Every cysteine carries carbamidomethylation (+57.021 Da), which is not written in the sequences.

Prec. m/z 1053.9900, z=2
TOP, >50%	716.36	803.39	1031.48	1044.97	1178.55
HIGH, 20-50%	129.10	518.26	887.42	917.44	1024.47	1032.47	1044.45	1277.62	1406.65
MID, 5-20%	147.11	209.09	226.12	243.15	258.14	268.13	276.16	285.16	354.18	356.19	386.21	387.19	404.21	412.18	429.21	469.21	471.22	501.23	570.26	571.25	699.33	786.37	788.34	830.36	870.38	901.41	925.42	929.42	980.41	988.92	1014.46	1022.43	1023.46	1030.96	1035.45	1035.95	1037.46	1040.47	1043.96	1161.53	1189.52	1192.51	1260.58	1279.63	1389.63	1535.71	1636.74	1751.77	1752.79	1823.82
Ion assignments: 147.11 is y1; 276.16 is y2; 404.21 is y3; 518.26 is y4; 716.36 is y6; 803.39 is y7; 917.44 is y8; 1031.48 is y9; 1178.55 is y10; 1277.62 is y11; 1406.65 is y12; 1535.71 is y13; 1636.74 is y14; 1751.77 is y15; 285.16 is b2; 356.19 is b3; 471.22 is b4; 830.36 is b7; 929.42 is b8; 129.10 is y1-H2O; 258.14 is y2-H2O; 386.21 is y3-H2O; 387.19 is y3-NH3; 501.23 is y4-NH3; 699.33 is y6-NH3; 786.37 is y7-NH3; 1014.46 is y9-NH3; 1161.53 is y10-NH3; 1260.58 is y11-NH3; 1389.63 is y12-NH3; 268.13 is b2-NH3; 1044.97 is precursor-H2O++; 570.26 is int(PTNQE)
Best candidate: (+42.01)-NKADTEEVFNNSPTNQEK
Chance of being right: 0.98
Modified residues: acetylation on the N-terminus; Chemical formula: C87H135N25O36; Error: +7.3 ppm; Explained intensity: 63%; Cleavages seen: 15 of 17; Protein's organism: Homo sapiens; Order not shown by the fragments: N1-K2, P13-T14

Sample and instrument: The origin of the sample is Homo sapiens. The peptides result from digestion with trypsin. MS/MS fragmentation: HCD.